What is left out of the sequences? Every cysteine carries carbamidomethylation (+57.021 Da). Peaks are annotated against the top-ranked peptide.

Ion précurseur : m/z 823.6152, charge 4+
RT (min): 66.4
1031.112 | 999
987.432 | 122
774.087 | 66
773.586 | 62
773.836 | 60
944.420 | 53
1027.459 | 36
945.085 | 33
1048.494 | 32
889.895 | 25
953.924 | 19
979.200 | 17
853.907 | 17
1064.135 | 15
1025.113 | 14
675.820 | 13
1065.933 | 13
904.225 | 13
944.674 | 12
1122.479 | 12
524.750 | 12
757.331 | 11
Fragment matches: 675.820 y12++, 757.331 y20+++, 773.586 y27++++, 773.836 y27++++ iso1, 774.087 y27++++ iso2, 944.420 y25+++, 987.432 y26+++, 1031.112 y27+++, 1064.135 y28+++
Candidate sequences:
* TVMEN[-17.0265]FVAFVDKCCAADDKEACFAVEGPK: speculative
Neutral mass: 3290.432 Da

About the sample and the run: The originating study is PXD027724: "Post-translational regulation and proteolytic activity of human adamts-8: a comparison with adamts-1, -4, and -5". Taxon: Homo sapiens. Conditions of this sample: material: recombinant osteopontin in vitro digest; treatment: ADAMTS8 digestion. enzyme=trypsin. MS2 spectra: CID, acquired on Orbitrap Fusion Lumos.